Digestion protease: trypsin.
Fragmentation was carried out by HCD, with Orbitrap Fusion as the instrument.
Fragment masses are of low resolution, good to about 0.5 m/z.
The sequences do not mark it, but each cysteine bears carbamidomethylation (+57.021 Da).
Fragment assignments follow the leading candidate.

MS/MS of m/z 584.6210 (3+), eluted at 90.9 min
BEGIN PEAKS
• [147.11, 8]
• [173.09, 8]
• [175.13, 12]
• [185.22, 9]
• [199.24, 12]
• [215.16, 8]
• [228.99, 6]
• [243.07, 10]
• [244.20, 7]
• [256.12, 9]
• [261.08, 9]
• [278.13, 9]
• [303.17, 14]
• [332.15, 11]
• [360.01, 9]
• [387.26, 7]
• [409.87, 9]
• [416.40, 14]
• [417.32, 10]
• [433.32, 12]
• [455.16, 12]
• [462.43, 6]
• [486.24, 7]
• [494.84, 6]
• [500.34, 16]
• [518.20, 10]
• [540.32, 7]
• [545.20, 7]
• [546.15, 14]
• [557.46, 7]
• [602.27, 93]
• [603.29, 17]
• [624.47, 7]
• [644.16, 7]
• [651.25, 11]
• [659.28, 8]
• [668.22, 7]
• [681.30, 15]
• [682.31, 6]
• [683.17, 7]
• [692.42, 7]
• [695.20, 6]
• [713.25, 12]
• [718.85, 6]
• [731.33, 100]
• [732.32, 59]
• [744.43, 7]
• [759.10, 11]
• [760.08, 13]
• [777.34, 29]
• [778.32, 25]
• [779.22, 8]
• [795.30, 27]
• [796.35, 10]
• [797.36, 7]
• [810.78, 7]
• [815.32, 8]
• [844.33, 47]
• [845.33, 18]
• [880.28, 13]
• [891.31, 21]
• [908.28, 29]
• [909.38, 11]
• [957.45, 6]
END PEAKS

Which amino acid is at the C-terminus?
Arginine, R.

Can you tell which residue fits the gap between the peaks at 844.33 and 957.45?
The residue mass of leucine or isoleucine (L/I) is 113.08, which matches the gap of 113.12.

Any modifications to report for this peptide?
Negative.

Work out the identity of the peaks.
175.13	y1
303.17	y2
416.40	y3
545.20	y4
602.27	y5
731.33	y6
844.33	y7
957.45	y8
518.20	b5
681.30	b6
795.30	b7
908.28	b8
455.16	b8++
777.34	b7-H2O
603.29	y5 isotope
682.31	b6 isotope
732.32	y6 isotope
796.35	b7 isotope
845.33	y7 isotope
909.38	b8 isotope

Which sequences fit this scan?
TDSDVYNILEGELQR
Probability: 99%

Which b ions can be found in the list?
b5, b6, b7 and b8.

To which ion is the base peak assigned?
The signal at m/z 731.33 is annotated y6: the last 6 residues (EGELQR), charge 1+.